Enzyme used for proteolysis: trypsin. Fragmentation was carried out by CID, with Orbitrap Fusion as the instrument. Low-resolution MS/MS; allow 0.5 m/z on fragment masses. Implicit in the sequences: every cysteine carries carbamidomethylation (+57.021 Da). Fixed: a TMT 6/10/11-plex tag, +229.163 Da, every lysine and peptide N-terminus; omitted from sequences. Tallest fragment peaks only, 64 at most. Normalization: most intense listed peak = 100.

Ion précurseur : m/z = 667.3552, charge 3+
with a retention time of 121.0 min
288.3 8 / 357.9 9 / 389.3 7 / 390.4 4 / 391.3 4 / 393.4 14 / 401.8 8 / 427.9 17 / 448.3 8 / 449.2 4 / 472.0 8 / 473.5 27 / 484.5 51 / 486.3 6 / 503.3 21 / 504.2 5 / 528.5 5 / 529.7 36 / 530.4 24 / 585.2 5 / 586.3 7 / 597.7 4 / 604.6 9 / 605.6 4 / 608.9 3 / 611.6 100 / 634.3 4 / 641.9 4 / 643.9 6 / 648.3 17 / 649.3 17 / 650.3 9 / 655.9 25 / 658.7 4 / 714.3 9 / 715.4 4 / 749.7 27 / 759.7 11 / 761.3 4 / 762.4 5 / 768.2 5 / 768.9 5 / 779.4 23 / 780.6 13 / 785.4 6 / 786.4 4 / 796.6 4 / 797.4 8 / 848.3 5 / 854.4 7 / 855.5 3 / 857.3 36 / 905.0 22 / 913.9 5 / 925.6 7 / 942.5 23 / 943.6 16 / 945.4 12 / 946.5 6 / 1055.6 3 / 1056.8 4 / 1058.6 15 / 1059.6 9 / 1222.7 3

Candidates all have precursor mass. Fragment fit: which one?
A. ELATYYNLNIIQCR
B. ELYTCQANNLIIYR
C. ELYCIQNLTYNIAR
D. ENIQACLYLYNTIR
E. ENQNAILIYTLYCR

D: ENIQACLYLYNTIR. Match counts for b and y ions: 5 for A, 2 for B, 2 for C, 16 for D and 4 for E.

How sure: 0.99
Peak labels: b8++ (611.6); b7++ (529.7); b12++ (857.3); b10++ (749.7); y6 (779.4); y7 (942.5); y4 (503.3); y5-H2O (648.3); y7 M+1 (943.6); b7 (1058.6); b5++ (393.4); y6 M+1 (780.6); b6 (945.4); b7 M+1 (1059.6); b4++ (357.9); b4 (714.3); y2 (288.3); y7++ (472.0); b11-H2O++ (797.4); y3 (389.3); b3 (586.3); b6 M+1 (946.5); y4-NH3 (486.3); y10++ (643.9); b5 (785.4); y4 M+1 (504.2); y8++ (528.5); y6-NH3 (762.4); b4 M+1 (715.4); y6-H2O (761.3); y8 (1055.6)